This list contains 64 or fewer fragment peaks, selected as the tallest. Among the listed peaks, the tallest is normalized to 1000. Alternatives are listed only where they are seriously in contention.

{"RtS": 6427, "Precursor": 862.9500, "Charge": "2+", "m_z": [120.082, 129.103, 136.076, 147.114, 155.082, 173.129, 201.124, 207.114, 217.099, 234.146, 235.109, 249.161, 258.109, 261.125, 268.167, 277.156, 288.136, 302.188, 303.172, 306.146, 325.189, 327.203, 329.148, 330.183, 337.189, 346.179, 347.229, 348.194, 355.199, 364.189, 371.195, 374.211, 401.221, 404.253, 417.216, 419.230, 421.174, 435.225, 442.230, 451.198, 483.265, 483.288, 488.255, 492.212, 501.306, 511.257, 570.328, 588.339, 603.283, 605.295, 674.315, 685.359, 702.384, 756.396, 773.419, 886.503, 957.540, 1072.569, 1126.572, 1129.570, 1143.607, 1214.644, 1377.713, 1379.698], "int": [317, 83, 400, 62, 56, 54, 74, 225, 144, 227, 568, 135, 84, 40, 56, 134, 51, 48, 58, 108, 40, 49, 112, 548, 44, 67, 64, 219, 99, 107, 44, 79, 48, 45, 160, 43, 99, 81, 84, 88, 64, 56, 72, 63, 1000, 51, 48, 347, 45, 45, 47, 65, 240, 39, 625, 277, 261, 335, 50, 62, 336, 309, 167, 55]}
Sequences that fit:
1) FSIYAADAIANSPGLSK: very strong
Mods: none
Molecular formula: C78H121N19O25
Calculated mass: 1723.8781 Da
Precursor mass error: +4.3 ppm
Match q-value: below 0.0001
Protein match: ATP synthase subunit gamma (ATP3, A0A1D8PRY3)
Residues: 197-213
Matched peaks: 147.114 [y_1] | 234.146 [y_2] | 347.229 [y_3] | 404.253 [y_4] | 501.306 [y_5] | 588.339 [y_6] | 702.384 [y_7] | 773.419 [y_8] | 886.503 [y_9] | 957.540 [y_10] | 1072.569 [y_11] | 1143.607 [y_12] | 1214.644 [y_13] | 1377.713 [y_14] | 235.109 [b_2] | 348.194 [b_3] | 511.257 [b_4] | 129.103 [y_1-H2O] | 570.328 [y_6-H2O] | 685.359 [y_7-NH3] | 756.396 [y_8-NH3] | 1126.572 [y_12-NH3] | 217.099 [b_2-H2O] | 330.183 [b_3-H2O] | 207.114 [a_2] | 483.265 [a_4] | 155.082 [internal-PG] | 173.129 [internal-SI-CO] | 201.124 [internal-SI] | 249.161 [internal-IY-CO] | 258.109 [internal-AAD] | 268.167 [internal-PGL] | 277.156 [internal-IY] | 306.146 [internal-YAA] | 329.148 [internal-AADA] | 346.179 [internal-SIY-H2O] | 355.199 [internal-SPGL] | 364.189 [internal-SIY] | 371.195 [internal-ADAI] | 419.230 [internal-IYAA] | 421.174 [internal-YAAD] | 435.225 [internal-SIYA] | 120.082 [imm(F)] | 136.076 [imm(Y)]

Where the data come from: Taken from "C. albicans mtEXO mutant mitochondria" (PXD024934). organism=Candida albicans. Conditions of this sample: material: isolated mitochondria; extract: FASP trypsin digest. Digested with trypsin. Fragmentation: HCD; instrument: LTQ Orbitrap Elite.